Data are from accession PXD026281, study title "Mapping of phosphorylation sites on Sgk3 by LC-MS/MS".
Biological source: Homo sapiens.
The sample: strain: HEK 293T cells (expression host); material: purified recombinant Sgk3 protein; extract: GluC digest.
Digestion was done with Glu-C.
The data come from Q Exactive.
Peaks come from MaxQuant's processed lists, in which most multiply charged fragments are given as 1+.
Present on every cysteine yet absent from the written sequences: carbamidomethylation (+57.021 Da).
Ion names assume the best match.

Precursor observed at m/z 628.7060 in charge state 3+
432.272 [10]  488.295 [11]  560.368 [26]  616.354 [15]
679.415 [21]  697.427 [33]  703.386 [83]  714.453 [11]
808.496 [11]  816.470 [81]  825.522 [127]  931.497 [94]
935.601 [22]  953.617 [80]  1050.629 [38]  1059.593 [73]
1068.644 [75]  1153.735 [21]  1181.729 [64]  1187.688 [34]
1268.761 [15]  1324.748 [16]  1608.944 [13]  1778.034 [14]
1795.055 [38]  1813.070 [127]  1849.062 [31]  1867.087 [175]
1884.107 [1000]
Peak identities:
- y4, 488.295
- y5 +Q, 616.354
- y6 +S, 703.386
- y7 +I, 816.470
- y8 +D, 931.497
- y9 +K, 1059.593
- y10 +K, 1187.688
- y11 +H, 1324.748
- y13 +RK, 1608.944
- b3 +FKR, 432.272
- b4 +K, 560.368
- b5 +H, 697.427
- b6 +K, 825.522
- b7 +K, 953.617
- b8 +D, 1068.644
- b9 +I, 1181.729
- b10 +S, 1268.761
- b14, 1795.055
- b5-H2O, 679.415
- b6-NH3, 808.496
- b7-H2O, 935.601
- b8-H2O, 1050.629
- b14-NH3, 1778.034
- a9, 1153.735
- parent, 1884.107
Putative peptide: FKRKHKKDISQNKRA
Est. probability: 99%
Mods: none
Chemical formula: C82H142N30O21
Calculated mass: 1883.0966 Da
Explained intensity: 85%
Cleavages seen: 11 of 14
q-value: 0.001
Residues the ladder does not order: F1-K2, N12-R14